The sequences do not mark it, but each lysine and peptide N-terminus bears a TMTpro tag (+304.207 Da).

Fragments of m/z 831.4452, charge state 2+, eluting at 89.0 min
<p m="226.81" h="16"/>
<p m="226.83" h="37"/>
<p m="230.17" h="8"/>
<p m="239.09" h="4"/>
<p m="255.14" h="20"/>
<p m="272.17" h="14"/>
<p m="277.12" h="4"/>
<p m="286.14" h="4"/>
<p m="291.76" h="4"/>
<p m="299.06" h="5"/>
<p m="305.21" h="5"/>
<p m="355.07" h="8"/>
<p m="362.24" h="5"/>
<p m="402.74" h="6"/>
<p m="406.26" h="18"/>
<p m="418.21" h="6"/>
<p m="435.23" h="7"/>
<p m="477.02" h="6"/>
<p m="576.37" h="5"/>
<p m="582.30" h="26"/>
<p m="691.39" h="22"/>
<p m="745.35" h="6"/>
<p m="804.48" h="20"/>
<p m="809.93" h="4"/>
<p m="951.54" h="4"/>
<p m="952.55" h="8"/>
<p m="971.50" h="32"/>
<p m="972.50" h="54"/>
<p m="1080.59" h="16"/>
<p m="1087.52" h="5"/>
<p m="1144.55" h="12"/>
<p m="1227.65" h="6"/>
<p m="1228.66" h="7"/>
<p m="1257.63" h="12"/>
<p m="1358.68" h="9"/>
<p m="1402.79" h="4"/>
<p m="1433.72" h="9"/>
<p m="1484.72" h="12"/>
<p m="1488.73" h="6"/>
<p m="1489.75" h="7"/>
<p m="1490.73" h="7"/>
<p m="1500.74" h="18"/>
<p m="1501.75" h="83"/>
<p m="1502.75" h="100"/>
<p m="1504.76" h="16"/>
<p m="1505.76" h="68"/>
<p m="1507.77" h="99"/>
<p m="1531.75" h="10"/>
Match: TLGDLFEFYPR
Posterior probability: 60%
Other candidates: TIGDLFEFYPR (prob. 35%)
The sequence fits with Ile and with Leu.
Precursor neutral mass: 1660.876 Da
Peak assignments (top candidate): y7 (971.50), y4 (582.30), b4 (691.39), b5 (804.48), y2-NH3 (255.14), b1 (406.26), b7 (1080.59), y2 (272.17), b8 isotope (1228.66), y3 (435.23), b8 (1227.65), y3-NH3 (418.21), b3 (576.37), tag ion (305.21), internal LGD (286.14), b6 (951.54)

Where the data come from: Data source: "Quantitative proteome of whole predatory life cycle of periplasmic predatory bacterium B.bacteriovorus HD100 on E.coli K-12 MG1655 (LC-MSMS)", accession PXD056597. organism=Bdellovibrio bacteriovorus HD100. Conditions of this sample: strain: HD100 and K-12 MG1655; material: cell pellet; genotype: wild type; medium: Ca/HEPES buffer. Peptides were produced with trypsin as the protease. MS used: Orbitrap Fusion Lumos.